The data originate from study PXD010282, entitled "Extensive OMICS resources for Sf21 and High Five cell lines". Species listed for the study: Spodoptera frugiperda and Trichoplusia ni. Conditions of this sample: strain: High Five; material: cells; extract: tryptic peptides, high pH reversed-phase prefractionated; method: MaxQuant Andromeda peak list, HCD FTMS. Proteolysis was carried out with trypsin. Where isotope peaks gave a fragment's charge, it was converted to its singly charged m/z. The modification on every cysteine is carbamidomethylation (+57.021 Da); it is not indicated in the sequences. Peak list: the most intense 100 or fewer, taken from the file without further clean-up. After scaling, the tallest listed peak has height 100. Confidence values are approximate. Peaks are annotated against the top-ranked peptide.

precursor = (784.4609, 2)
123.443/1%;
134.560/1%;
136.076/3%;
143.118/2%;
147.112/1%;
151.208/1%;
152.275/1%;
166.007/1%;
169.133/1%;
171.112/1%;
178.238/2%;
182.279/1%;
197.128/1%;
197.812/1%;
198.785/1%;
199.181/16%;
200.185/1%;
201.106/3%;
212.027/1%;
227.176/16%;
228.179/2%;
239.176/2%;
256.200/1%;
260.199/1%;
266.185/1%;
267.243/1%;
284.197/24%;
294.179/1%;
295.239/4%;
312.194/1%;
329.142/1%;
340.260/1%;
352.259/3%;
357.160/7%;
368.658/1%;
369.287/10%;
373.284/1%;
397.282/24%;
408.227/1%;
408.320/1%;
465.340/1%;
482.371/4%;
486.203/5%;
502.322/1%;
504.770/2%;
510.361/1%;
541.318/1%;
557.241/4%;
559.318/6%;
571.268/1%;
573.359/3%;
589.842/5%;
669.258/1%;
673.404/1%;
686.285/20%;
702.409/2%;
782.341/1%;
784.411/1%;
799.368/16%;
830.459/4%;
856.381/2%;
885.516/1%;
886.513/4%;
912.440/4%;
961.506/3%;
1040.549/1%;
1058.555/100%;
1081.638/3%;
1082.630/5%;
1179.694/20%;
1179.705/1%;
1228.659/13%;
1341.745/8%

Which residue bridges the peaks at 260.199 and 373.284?
The residue mass of leucine or isoleucine (L/I) is 113.084, which matches the gap of 113.085.

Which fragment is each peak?
143.118 (internal-LG-CO), 147.112 (y1), 171.112 (internal-LG), 199.181 (a2), 200.185 (a2 13C), 227.176 (b2), 228.179 (b2 13C), 260.199 (y2), 284.197 (internal-LLG), 340.260 (b3), 357.160 (internal-PMQ), 369.287 (a4), 373.284 (y3), 397.282 (b4), 482.371 (a5), 486.203 (internal-PMQE), 502.322 (y4), 510.361 (b5), 557.241 (internal-PMQEA), 573.359 (y5), 686.285 (internal-PMQEAE), 702.409 (y6), 830.459 (y7), 961.506 (y8), 1040.549 (y9-H2O), 1058.555 (y9), 1228.659 (y11), 1341.745 (y12)

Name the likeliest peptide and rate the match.
LLLGIPMQEAEILK (0.99)

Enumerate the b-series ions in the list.
b2, b3, b4 and b5.

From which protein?
Uncharacterized protein LOC113499218 (LOC113499218, A0A7E5W457, Trichoplusia ni), residues 410 to 423.

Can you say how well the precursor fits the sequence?
The error is +1.1 ppm, given a calculated m/z of 784.4600.

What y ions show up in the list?
y1, y2, y3, y4, y5, y6, y7, y8, y9, y11 and y12.